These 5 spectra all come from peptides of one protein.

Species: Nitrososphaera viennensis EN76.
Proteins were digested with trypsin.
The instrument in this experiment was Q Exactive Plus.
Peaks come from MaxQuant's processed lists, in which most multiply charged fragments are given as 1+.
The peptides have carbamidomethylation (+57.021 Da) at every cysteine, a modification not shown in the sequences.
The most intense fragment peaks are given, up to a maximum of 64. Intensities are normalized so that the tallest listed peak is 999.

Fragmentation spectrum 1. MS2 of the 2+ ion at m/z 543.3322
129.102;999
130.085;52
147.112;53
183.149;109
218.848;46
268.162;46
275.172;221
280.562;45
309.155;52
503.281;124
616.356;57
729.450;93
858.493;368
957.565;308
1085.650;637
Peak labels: {"147.112": "y1", "275.172": "y3", "503.281": "y5", "729.450": "y7", "858.493": "y8", "957.565": "y9", "129.102": "y1-H2O", "130.085": "y1-NH3", "1085.650": "precursor"}
Sequences that fit:
* KVEIILDGAK [99%]

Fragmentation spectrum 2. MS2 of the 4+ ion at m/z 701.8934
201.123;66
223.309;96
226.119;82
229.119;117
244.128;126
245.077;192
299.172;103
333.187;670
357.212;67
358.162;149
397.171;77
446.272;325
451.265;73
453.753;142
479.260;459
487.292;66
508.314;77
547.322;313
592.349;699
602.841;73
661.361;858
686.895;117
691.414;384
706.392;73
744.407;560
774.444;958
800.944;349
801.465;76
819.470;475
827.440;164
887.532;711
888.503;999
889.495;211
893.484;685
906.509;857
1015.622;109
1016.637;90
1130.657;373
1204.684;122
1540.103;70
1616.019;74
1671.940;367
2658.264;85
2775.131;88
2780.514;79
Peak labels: {"333.187": "y3", "446.272": "y4", "547.322": "y5", "661.361": "y6", "774.444": "y7", "887.532": "y8", "1015.622": "y9", "508.314": "y9 2+", "1130.657": "y10", "686.895": "y12 2+", "744.407": "y13 2+", "800.944": "y14 2+", "1671.940": "y15", "893.484": "y16 2+", "229.119": "b2", "479.260": "b4", "592.349": "b5", "691.414": "b6", "819.470": "b7", "906.509": "b8", "453.753": "b8 2+", "1204.684": "b11", "602.841": "b11 2+", "801.465": "b7-H2O", "888.503": "b8-H2O", "889.495": "b8-NH3", "201.123": "a2", "451.265": "a4", "244.128": "int(DK)", "245.077": "int(DE)", "299.172": "int(INA)", "357.212": "int(LDK)", "358.162": "int(LDE)"}
Sequences that fit:
* LDLHIVQSINALDELDKIINTIGTR [99%]

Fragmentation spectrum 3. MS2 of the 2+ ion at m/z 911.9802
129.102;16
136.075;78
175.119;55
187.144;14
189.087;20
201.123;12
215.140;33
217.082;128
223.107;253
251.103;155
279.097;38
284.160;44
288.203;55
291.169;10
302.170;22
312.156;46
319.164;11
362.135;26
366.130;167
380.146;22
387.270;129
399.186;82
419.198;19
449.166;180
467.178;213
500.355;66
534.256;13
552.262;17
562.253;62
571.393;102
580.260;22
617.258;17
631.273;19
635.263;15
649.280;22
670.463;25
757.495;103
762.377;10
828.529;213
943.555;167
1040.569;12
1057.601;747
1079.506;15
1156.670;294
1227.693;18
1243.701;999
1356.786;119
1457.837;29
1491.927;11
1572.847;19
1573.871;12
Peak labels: {"175.119": "y1", "288.203": "y2", "387.270": "y3", "500.355": "y4", "571.393": "y5", "670.463": "y6", "757.495": "y7", "828.529": "y8", "943.555": "y9", "1057.601": "y10", "1156.670": "y11", "1243.701": "y12", "1356.786": "y13", "1457.837": "y14", "1572.847": "y15", "251.103": "b2", "366.130": "b3", "467.178": "b4", "580.260": "b5", "1040.569": "y10-NH3", "449.166": "b4-H2O", "562.253": "b5-H2O", "649.280": "b6-H2O", "223.107": "a2", "187.144": "int(TL-CO)", "189.087": "int(DT-CO)", "201.123": "int(LS)", "215.140": "int(TL)", "217.082": "int(DT)", "279.097": "int(YD)", "284.160": "int(TLS-H2O)", "302.170": "int(TLS)", "362.135": "int(YDT-H2O)", "380.146": "int(YDT)", "136.075": "immonium Y"}
Sequences that fit:
* SYDTLSVNDASVAIVLR [99%]

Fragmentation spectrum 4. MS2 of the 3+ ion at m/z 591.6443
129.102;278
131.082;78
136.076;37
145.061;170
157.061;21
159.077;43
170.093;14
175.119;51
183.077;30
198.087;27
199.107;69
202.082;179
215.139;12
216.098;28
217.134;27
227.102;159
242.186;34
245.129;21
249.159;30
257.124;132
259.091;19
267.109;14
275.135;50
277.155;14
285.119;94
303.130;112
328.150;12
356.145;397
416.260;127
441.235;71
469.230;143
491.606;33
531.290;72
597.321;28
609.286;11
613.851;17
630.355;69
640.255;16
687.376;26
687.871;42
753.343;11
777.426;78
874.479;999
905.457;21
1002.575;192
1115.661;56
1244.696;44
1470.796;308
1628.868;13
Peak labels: {"175.119": "y1", "416.260": "y3", "531.290": "y4", "630.355": "y5", "777.426": "y6", "874.479": "y7", "1002.575": "y8", "1115.661": "y9", "1244.696": "y10", "687.376": "y11 2+", "1470.796": "y12", "1628.868": "y14", "145.061": "b2", "202.082": "b3", "303.130": "b4", "613.851": "y10-H2O 2+", "285.119": "b4-H2O", "640.255": "b7-H2O", "753.343": "b8-H2O", "275.135": "a4", "131.082": "int(GT-CO)", "159.077": "int(GT)", "198.087": "int(GGT-H2O)", "199.107": "int(TP)", "216.098": "int(GGT)", "217.134": "int(PF-CO)", "227.102": "int(PE)", "242.186": "int(IK)", "245.129": "int(PF)", "259.091": "int(EE)", "328.150": "int(TPE)", "356.145": "int(PEE)", "469.230": "int(PEEI)", "597.321": "int(PEEIK)"}
Sequences that fit:
* SGGTPEEIKPFVDQLR [99%]

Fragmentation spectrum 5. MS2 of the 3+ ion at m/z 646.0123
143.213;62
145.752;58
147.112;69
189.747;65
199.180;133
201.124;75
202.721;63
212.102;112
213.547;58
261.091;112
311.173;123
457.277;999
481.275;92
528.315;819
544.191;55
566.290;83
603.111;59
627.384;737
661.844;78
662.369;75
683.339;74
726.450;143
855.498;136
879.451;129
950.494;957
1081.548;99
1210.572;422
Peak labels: {"147.112": "y1", "457.277": "y4", "528.315": "y5", "627.384": "y6", "726.450": "y7", "855.498": "y8", "566.290": "b5", "879.451": "b8", "950.494": "b9", "1081.548": "b10", "1210.572": "b11", "199.180": "a2", "201.124": "int(LS)", "212.102": "int(PN)", "261.091": "int(ME)", "311.173": "int(PNV)"}
Sequences that fit:
* ILSDHIEAAMEVVAPNVK [98%]

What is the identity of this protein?
Putative pre-mRNA processing ribonucleoprotein, snoRNA-binding domain (NVIE_017460, A0A060HHE1).

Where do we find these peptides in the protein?
SGGTPEEIKPFVDQLR (45-60), SYDTLSVNDASVAIVLR (61-77), LDLHIVQSINALDELDKIINTIGTR (137-161), KVEIILDGAK (210-219), ILSDHIEAAMEVVAPNVK (250-267).

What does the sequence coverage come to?
86 out of 439 residues (20%).